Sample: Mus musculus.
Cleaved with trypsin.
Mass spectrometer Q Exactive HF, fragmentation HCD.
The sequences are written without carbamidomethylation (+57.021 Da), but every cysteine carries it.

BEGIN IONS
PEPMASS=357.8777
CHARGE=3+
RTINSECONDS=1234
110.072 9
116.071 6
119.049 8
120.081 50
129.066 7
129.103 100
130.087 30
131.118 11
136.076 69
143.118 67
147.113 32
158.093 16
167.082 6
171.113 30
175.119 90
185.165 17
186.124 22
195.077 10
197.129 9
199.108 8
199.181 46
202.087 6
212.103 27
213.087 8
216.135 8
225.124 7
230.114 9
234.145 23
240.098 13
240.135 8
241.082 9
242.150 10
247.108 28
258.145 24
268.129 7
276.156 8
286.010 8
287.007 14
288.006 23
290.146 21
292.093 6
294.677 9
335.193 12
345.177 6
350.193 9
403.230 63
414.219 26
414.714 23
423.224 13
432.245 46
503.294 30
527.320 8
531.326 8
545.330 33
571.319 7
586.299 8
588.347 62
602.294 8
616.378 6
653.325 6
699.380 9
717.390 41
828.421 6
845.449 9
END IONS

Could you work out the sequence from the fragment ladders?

Precursor: m/z 357.8777; charge: 3+; neutral mass: 1070.611 Da.

Starting from water plus a proton (19.018), the y series reads from the C-terminus:
y1 175.119: +156.101 = R
y2 290.146: +115.027 = D
y3 403.230: +113.084 = L/I
y4 531.326: +128.096 = K
y5 588.347: +57.021 = G
y6 717.390: +129.043 = E
y7 845.449: +128.059 = Q
From the final y ion to the full peptide (MH+): 226.17 = possibly L/I + L/I

Result: [gap 226.17]QEGKLDR, incomplete where a mass is shown. L = Leu or Ile.

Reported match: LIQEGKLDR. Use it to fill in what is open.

226.17 Da is LI, whose residues add up to 226.168.
Total: 1070.608 Da calculated, 1070.611 Da from the precursor.

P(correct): 99%
What each peak is: 175.119 [y1] | 403.230 [y3] | 588.347 [y5] | 199.181 [a2] | 717.390 [y6] | 414.219 [y7-H2O^2] | 414.714 [y7-NH3^2] | 290.146 [y2] | 158.093 [y1-NH3] | 423.224 [y7^2] | 350.193 [y6-H2O^2] | 845.449 [y7] | 294.677 [y5^2] | 699.380 [y6-H2O] | 531.326 [y4] | 571.319 [y5-NH3] | 828.421 [y7-NH3]